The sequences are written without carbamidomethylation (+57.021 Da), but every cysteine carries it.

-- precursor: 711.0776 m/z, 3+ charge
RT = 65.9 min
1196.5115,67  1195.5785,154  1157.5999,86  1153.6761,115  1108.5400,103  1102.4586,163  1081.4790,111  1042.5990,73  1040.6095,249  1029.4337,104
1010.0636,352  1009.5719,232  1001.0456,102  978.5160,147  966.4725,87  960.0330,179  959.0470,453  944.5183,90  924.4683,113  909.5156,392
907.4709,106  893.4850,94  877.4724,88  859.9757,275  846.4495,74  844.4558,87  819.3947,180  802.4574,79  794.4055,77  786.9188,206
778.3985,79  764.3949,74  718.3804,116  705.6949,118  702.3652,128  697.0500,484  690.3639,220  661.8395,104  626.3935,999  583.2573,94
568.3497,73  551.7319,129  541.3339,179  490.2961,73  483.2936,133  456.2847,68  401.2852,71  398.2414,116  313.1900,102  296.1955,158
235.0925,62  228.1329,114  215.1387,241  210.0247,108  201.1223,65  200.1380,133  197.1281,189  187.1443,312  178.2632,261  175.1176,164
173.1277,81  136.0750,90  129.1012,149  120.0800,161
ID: ITVVDALHEIPLKKGEGAQL, 0.90
Modifications: none; Formula: C96H163N25O29; Theoretical neutral mass: 2130.2049 Da; Share of listed intensity explained: 31%; Bond coverage: 8 of 19; Protein's organism: Mus musculus; Neutral mass: 2130.211 Da
Ion assignments: 187.1443 -> a(2) | 197.1281 -> b(2)-H2O | 215.1387 -> b(2) | 296.1955 -> b(3)-H2O | 568.3497 -> y(11)-H2O++ | 702.3652 -> y(7) | 802.4574 -> y(15)++ | 859.9757 -> y(16)++ | 909.5156 -> y(17)++ | 959.0470 -> y(18)++ | 978.5160 -> b(9) | 1001.0456 -> y(19)-NH3++ | 1009.5719 -> y(19)++ | 1040.6095 -> y(10) | 1153.6761 -> y(11)

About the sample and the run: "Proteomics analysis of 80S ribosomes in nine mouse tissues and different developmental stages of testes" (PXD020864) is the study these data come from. Derived from Mus musculus. Experimental condition: material: kidney; time: adult; extract: 80S ribosome (monosome) proteins. Protease: trypsin. Setup: Orbitrap Fusion Lumos, HCD.